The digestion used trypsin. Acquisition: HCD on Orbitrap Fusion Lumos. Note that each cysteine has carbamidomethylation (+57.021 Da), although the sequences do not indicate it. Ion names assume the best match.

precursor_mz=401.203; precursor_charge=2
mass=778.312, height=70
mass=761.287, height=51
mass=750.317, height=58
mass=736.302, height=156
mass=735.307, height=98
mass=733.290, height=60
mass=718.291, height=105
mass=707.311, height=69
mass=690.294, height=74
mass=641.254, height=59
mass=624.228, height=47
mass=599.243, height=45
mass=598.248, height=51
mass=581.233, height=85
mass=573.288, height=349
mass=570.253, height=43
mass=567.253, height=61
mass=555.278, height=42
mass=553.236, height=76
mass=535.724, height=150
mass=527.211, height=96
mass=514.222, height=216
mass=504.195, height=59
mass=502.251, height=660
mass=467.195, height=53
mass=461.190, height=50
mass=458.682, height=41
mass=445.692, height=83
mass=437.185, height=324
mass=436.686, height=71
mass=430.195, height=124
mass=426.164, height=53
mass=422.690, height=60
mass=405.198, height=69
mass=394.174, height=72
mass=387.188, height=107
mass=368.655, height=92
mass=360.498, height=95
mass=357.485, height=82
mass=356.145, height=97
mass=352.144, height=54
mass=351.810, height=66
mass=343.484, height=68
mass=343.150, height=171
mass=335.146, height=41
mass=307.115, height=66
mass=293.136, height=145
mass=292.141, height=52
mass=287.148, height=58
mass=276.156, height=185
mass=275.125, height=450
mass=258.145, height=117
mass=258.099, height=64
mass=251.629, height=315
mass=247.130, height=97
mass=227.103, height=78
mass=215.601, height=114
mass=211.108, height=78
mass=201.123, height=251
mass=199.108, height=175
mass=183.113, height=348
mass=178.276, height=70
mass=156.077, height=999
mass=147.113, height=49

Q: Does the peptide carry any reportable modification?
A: None.

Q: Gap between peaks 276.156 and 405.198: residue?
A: Subtraction gives 129.042, which matches the residue mass of glutamate (E) (129.043).

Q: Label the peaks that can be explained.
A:
y1	147.113
y2	276.156
y3	405.198
y4	502.251
y4 2+	251.629
y5	573.288
y5 2+	287.148
y2-H2O	258.145
y3-H2O	387.188
y5-H2O	555.278
b2-H2O	211.108
a2	201.123
internal PEE	356.145

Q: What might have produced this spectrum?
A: EVAPEEK - confident

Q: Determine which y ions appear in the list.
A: y1, y2, y3, y4 and y5.